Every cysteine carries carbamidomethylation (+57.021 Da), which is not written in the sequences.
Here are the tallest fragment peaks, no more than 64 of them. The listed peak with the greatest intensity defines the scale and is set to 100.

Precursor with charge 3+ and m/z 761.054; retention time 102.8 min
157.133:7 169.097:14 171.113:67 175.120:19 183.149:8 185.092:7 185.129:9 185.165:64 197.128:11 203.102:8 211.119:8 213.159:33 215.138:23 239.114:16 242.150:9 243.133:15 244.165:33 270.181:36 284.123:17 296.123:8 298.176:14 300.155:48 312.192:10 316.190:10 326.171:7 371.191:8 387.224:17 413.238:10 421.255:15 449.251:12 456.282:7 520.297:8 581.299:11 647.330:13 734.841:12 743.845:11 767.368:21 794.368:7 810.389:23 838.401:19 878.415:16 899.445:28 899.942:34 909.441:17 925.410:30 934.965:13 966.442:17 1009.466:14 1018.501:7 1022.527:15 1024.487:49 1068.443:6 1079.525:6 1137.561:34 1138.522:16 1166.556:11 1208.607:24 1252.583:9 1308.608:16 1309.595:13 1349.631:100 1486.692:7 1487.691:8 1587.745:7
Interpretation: GLELAPITHPN(deam)DLAAGETASFR
Assignment confidence: 98%
Cleavages seen: 15 of 21 | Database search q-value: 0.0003 | From protein: DUF4198 domain-containing protein (Rmet_5638, Q1LBH9) | Precursor neutral mass: 2280.140 Da | Residues the ladder does not order: G1-L2, P6-I7, G16-E17, T18-F21
Peak identities: b(2) at 171.113, y(1) at 175.120, b(3) at 300.155, internal PIT at 312.192, internal DLAA at 371.191, b(4) at 413.238, internal PITH at 449.251, y(5) at 581.299, y(14)-H2O²⁺ at 734.841, y(14)²⁺ at 743.845, y(7) at 767.368, y(15)²⁺ at 794.368, y(8) at 838.401, y(17)²⁺ at 899.445, y(17)²⁺ iso1 at 899.942, y(9) at 909.441, y(18)²⁺ at 934.965, y(10) at 1022.527, y(11) at 1137.561, y(12) at 1252.583, y(13) at 1349.631, y(14) at 1486.692, y(14) iso1 at 1487.691, y(15) at 1587.745

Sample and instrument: The analysed material came from Cupriavidus metallidurans CH34. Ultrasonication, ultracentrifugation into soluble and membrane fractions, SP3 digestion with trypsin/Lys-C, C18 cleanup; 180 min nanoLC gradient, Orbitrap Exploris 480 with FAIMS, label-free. Sample conditions: medium: Tris-buffered mineral salt medium with sodium gluconate. Digestion enzyme: trypsin. Instrument: Orbitrap Exploris 480 (fragmentation by HCD).